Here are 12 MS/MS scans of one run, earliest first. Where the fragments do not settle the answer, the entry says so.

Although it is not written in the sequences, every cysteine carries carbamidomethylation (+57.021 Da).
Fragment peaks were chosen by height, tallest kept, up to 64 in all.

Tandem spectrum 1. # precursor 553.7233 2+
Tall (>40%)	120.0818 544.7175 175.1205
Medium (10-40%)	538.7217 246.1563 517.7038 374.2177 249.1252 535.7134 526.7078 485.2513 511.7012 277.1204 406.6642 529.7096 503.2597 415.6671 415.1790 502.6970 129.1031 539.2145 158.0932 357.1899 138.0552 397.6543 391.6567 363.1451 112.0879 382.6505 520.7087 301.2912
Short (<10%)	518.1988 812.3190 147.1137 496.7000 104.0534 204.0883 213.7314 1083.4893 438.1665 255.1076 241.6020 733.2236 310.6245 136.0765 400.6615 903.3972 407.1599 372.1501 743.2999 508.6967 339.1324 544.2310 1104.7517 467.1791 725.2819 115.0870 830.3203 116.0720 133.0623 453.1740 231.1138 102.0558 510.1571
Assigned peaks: 120.08: F immonium; 544.72: precursor-H2O 2+; 175.12: y1; 246.16: y2; 374.22: y3; 249.13: a2; 485.25: y4-H2O; 277.12: b2; 406.66: y7-H2O 2+; 503.26: y4; 415.67: y7 2+; 158.09: y1-NH3; 357.19: y3-NH3; 363.15: y6-H2O 2+; 112.09: R-NH3 immonium; 812.32: y7-H2O; 733.22: b6; 407.16: y7-NH3 2+; 372.15: y6 2+; 743.30: y6; 725.28: y6-H2O; 830.32: y7; 102.06: E immonium
ID: FESSEEQAR + an aluminium ion in place of three protons (+23.958 Da) (site open)
Confidence in the match: 90%
Protein: Interleukin-6 (IL6, P05231) | Species: Homo sapiens

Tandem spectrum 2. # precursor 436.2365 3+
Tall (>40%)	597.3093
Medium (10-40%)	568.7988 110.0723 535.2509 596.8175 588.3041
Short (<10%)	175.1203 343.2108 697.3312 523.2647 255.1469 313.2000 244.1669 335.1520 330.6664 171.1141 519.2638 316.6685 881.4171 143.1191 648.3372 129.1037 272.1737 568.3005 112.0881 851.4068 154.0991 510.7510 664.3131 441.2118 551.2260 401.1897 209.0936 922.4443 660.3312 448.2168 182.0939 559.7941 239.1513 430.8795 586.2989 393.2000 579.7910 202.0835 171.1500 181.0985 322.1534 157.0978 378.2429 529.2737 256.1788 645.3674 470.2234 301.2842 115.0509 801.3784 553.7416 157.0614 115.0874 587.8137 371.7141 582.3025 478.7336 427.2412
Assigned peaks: none
ID: none found

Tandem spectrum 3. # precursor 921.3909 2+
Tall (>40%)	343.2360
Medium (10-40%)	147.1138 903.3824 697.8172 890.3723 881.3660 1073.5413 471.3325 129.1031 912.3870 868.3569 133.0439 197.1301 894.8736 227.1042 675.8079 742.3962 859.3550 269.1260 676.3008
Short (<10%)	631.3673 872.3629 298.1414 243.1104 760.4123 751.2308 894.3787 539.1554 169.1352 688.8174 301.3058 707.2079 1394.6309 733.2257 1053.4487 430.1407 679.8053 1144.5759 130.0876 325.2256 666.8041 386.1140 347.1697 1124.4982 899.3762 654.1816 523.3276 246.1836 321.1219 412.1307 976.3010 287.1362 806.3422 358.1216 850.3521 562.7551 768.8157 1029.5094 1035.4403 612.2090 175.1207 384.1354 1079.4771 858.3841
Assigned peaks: 343.24: y3; 147.11: y1; 697.82: y12 2+; 1073.54: y9; 471.33: y4; 129.10: y1-H2O; 912.39: precursor-H2O 2+; 133.04: C(cam) immonium; 197.13: PV internal; 742.40: y6-H2O; 631.37: y5; 760.41: y6; 751.23: b7-H2O; 169.14: PV-CO internal; 688.82: y12-H2O 2+; 1394.63: y12; 430.14: b4-H2O; 1144.58: y10; 130.09: y1-NH3; 325.23: y3-H2O; 246.18: y2
ID: EGTCPEAPTDECKPVK, carrying an aluminium ion in place of three protons (+23.958 Da) at an undetermined site
Confidence in the match: 90%
Protein: Serotransferrin (TF, P02787) | Species: Homo sapiens

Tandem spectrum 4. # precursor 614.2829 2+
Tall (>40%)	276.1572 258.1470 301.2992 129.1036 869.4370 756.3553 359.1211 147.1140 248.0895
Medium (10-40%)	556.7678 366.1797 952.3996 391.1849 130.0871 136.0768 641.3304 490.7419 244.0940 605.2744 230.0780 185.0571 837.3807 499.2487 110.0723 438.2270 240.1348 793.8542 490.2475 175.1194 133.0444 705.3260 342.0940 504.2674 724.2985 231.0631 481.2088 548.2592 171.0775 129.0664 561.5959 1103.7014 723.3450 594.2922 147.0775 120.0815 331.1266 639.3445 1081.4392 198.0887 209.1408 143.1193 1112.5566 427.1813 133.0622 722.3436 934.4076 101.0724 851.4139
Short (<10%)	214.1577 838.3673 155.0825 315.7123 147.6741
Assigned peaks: 276.16: y2; 258.15: y2-H2O; 129.10: y1-H2O; 869.44: y7; 756.36: y6; 359.12: b3; 147.11: y1; 556.77: y9 2+; 366.18: IDH internal; 952.40: b8; 391.18: y3; 130.09: y1-NH3; 641.33: y5; 490.74: y8-NH3 2+; 244.09: N(deam)Q internal; 605.27: precursor-H2O 2+; 837.38: b7; 499.25: y8 2+; 110.07: H immonium; 490.25: y8-H2O 2+; 342.09: b3-NH3; 504.27: y4; 724.30: b6; 231.06: b2; 481.21: DHID internal; 548.26: y9-NH3 2+; 331.13: a3; 1081.44: b9; 934.41: b8-H2O; 101.07: Q immonium
ID: N(deam)N(deam)QIDHIDEK
Confidence in the match: 95%
Calculated monoisotopic mass: 1226.5415 Da | Share of listed intensity explained: 63% | Protein: Lumican (LUM, P51884) | Species: Homo sapiens

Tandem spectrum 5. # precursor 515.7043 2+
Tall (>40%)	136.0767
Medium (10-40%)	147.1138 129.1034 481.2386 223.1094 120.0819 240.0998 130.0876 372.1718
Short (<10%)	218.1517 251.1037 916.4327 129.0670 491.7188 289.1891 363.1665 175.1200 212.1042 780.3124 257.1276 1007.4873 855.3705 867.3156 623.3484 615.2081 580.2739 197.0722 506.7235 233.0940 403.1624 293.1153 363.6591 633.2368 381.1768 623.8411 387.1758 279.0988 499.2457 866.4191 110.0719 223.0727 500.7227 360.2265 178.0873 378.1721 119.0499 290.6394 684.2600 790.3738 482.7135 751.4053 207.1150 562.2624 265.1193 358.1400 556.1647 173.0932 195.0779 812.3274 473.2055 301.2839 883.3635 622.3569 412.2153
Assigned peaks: 136.08: Y immonium; 223.11: a2; 120.08: F immonium; 251.10: b2; 780.31: y6; 257.13: y2; 233.09: b2-H2O; 633.24: y5; 110.07: H immonium; 473.21: y4
ID: YSFCTDHT
Confidence in the match: 80%
Runners-up: another sequence or form (20%)

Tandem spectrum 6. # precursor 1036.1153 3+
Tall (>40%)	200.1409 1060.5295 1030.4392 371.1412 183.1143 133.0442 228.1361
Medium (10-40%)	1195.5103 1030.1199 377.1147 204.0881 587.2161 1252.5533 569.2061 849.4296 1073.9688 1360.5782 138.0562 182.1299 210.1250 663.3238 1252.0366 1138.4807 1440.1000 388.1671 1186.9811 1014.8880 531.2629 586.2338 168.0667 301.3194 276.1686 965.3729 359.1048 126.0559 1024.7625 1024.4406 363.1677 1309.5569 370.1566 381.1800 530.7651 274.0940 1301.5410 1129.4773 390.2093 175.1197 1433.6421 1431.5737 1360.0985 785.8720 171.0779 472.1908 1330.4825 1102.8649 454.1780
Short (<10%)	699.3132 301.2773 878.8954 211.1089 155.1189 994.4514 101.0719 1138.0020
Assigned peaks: 200.14: a2; 1060.53: y9; 1030.44: precursor-NH3 3+; 371.14: b3-NH3; 133.04: C(cam) immonium; 228.14: b2; 1195.51: y20 2+; 1030.12: precursor-H2O 3+; 377.11: CTD internal; 587.22: b5-NH3; 849.43: y7; 1073.97: y18 2+; 210.13: b2-H2O; 663.32: y5; 1252.04: y21 2+; 1138.48: y19 2+; 1440.10: y24 2+; 388.17: b3; 1186.98: y20-NH3 2+; 1014.89: b17-H2O 2+; 531.26: y9 2+ isotope; 586.23: b5-H2O; 276.17: y2; 965.37: b16-H2O 2+; 359.10: CTD-H2O internal; 1309.56: y22 2+; 370.16: b3-H2O; 530.77: y9 2+; 1129.48: y19-H2O 2+; 390.21: y3; 175.12: y1; 1433.64: y12; 1431.57: y24-NH3 2+; 1360.10: y23 2+; 785.87: y13 2+; 472.19: b4-NH3; 699.31: b6-H2O; 878.90: y15 2+; 211.11: b2-NH3; 101.07: a1
ID: QVCTDINECETGQ(deam)HNCVPNSVCINTR
Confidence in the match: 70%
Runners-up: QVCTDINECETGQHN(deam)CVPNSVCINTR (25%)
Protein: Cartilage oligomeric matrix protein (COMP, P49747) | Species: Homo sapiens

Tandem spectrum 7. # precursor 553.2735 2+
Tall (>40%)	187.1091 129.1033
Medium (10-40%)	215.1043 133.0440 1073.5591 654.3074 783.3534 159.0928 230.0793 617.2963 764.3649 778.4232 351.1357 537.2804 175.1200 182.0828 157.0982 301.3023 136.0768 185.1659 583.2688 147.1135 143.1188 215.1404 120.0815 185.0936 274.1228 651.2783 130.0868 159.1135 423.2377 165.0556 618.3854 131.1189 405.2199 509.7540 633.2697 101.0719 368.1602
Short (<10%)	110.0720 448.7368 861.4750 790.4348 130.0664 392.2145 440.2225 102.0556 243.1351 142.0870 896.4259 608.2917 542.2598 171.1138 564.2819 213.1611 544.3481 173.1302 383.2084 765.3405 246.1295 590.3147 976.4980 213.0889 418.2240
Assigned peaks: 159.09: W immonium; 182.08: y1; 157.10: a2; 136.08: Y immonium; 185.09: b2; 509.75: y8 2+; 368.16: y2; 542.26: b5; 564.28: y4
ID: SPDNKPVWY
Confidence in the match: 75%
Runners-up: another sequence or form (25%)

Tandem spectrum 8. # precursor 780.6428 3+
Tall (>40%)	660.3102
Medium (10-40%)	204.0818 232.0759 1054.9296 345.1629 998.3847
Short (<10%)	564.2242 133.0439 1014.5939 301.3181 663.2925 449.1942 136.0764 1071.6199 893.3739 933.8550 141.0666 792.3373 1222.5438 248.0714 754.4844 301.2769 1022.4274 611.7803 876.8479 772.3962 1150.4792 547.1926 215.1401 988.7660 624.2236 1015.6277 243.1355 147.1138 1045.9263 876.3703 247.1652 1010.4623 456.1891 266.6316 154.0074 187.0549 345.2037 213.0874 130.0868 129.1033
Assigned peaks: 204.08: a2; 232.08: b2; 1054.93: y18 2+; 345.16: b3; 998.38: y17 2+; 564.22: y4; 133.04: a1; 663.29: y5; 449.19: y3; 136.08: Y immonium; 893.37: y7; 933.86: y16 2+; 792.34: y6; 1022.43: y8; 1150.48: y10; 547.19: y4-NH3; 215.14: LE-CO internal; 243.14: LE internal; 1045.93: y18-H2O 2+; 876.37: y7-NH3; 456.19: b4-H2O
ID: CALEDETYADGAETEVDCNR with a sodium ion in place of a proton (+21.982 Da); the site is not settled
Confidence in the match: 90%
Protein: Follistatin-related protein 1 (FSTL1, Q12841) | Species: Homo sapiens

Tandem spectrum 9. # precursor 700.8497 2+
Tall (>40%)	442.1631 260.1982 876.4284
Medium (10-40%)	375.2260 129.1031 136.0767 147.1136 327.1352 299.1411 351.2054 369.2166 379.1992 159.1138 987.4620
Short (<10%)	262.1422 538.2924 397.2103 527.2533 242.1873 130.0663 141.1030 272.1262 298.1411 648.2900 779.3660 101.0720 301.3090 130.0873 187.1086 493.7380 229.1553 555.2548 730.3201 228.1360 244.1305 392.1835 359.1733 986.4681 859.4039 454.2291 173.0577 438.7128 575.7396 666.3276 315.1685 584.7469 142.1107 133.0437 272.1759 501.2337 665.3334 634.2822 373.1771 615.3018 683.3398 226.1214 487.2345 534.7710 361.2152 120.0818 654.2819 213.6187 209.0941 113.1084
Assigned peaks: 375.23: y3; 129.10: y1-H2O; 147.11: y1; 262.14: y2; 130.09: y1-NH3; 244.13: b2; 454.23: b4-H2O; 666.33: b6; 226.12: b2-H2O
ID: KDIDGHM(ox)VNLDK
Confidence in the match: 45%
Runners-up: LDVSHNCLSDLK (15%); another sequence or form (40%)

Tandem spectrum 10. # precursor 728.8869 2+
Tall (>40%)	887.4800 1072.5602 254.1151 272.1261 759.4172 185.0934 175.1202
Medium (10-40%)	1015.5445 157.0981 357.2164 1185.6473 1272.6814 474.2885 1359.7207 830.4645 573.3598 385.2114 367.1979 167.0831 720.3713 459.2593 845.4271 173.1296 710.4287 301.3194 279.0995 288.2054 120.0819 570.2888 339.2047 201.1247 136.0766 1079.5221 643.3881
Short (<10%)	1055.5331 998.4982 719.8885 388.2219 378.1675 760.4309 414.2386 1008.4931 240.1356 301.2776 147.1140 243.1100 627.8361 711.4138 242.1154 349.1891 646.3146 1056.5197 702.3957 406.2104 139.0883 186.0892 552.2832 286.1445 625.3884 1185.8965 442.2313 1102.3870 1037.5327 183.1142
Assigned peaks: 887.48: y8; 1072.56: y10; 254.12: b3-H2O; 272.13: b3; 759.42: y6; 185.09: b2; 175.12: y1; 1015.54: y9; 157.10: a2; 357.22: a4; 1185.65: y11; 1272.68: y12; 474.29: y3; 1359.72: y13; 830.46: y7; 573.36: y4; 385.21: b4; 367.20: b4-H2O; 167.08: b2-H2O; 720.37: precursor-NH3 2+; 173.13: SL-CO internal; 288.21: y2; 570.29: b6; 201.12: SL internal; 1055.53: y10-NH3; 998.50: y9-NH3; 719.89: precursor-H2O 2+; 414.24: a5; 243.11: GQG internal; 627.84: y12-H2O 2+; 702.40: y5; 186.09: GQ internal; 552.28: b6-H2O; 286.14: GEV internal; 442.23: b5; 183.11: SL-H2O internal
ID: PSSLGQGAGEVWLR
Confidence in the match: 99%
Calculated monoisotopic mass: 1455.7470 Da | Share of listed intensity explained: 78% | Protein: Fibroblast growth factor-binding protein 2 (FGFBP2, Q9BYJ0) | Species: Homo sapiens

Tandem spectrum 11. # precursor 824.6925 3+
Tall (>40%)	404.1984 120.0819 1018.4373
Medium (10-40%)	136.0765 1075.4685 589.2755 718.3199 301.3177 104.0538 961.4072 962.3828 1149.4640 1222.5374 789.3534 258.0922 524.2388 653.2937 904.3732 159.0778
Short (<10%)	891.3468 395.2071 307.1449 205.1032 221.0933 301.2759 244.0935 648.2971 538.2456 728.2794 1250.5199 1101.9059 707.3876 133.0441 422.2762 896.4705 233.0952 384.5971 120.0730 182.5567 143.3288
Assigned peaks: 404.20: y3; 120.08: F immonium; 1018.44: y10; 136.08: Y immonium; 1075.47: b9; 589.28: y5; 718.32: y6; 104.05: M immonium; 961.41: y9; 962.38: b8; 1149.46: y11; 1222.54: b10; 789.35: y7; 258.09: CP internal; 653.29: b11-H2O 2+; 904.37: y8; 891.35: b7; 307.14: y2; 221.09: b2; 244.09: GN(deam)A internal; 538.25: b9 2+; 1250.52: y12; 133.04: C(cam) immonium; 233.10: TM internal
ID: YGFCPHEALFTMGGN(deam)AEGQPCK
Confidence in the match: 98%
Calculated monoisotopic mass: 2471.0344 Da | Share of listed intensity explained: 81% | Protein: 72 kDa type IV collagenase (MMP2, P08253) | Species: Homo sapiens

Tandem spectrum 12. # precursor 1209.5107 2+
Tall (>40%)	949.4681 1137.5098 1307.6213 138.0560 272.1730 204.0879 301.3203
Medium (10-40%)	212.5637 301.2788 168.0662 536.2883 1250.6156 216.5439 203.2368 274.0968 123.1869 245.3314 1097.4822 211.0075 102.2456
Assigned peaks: 949.47: y8; 1137.51: y10; 1307.62: y12; 272.17: y2; 536.29: y4; 1250.62: y11
ID: GCGCCATCALGLGMPCGVYTPR
Confidence in the match: 90%
Calculated monoisotopic mass: 2416.9877 Da | Share of listed intensity explained: 48% | Protein: Insulin-like growth factor-binding protein 4 (IGFBP4, P22692) | Species: Homo sapiens

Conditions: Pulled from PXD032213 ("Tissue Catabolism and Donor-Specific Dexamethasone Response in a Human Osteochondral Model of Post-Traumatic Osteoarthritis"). This one is from Homo sapiens. Recorded for this sample: material: explant culture medium; clinical group: normal (Collins grade 0-1); treatment: mechanical injury + TNF-alpha/IL-6/sIL-6R; dose: 60% strain impact; 25 ng/mL TNF-alpha + 50 ng/mL IL-6 + 250 ng/mL sIL-6R; time: pooled medium days 3-21; medium: low-glucose phenol red-free DMEM. The proteins were cleaved with trypsin. Spectra were recorded on Q Exactive HF-X using HCD fragmentation.